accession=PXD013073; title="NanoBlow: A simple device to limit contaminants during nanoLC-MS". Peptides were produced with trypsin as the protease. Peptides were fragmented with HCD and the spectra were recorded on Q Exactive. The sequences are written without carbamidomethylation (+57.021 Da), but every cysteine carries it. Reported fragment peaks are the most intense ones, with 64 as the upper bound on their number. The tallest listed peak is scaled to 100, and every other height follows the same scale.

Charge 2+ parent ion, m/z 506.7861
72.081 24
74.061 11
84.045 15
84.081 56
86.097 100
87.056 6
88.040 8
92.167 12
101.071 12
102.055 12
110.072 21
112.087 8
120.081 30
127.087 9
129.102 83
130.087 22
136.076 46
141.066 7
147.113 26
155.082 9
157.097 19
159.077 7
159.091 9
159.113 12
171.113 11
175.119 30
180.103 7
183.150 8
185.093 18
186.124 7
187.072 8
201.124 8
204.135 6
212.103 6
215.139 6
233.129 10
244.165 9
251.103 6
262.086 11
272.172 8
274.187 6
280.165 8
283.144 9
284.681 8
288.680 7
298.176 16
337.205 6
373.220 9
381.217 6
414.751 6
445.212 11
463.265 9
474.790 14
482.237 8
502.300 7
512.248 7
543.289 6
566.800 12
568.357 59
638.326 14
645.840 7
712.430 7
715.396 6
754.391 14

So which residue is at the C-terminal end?
Residue: arginine (R).

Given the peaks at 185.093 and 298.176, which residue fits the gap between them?
The interval measures 113.083 and matches leucine or isoleucine (L/I), residue mass 113.084.

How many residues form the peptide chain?
9 residues.

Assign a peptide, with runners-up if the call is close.
SPLM[Oxidation]PAKPR
Est. probability: 99%
Alternative assignments: none found

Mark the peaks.
Imm-K-NH3 = 84.081; Imm-L/I = 86.097; Imm-R-NH3 = 112.087; a2 = 157.097; y1 = 175.119; b2 = 185.093; y2 = 272.172; b3-H2O = 280.165; y5++ = 284.681; b3 = 298.176; b4 = 445.212; y8++ = 463.265; y5 = 568.357; y6 = 715.396

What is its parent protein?
Myelin-associated oligodendrocyte basic protein (Mobp, Q9D2P8), residues 98 to 106.

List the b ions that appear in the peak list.
b2, b3 and b4.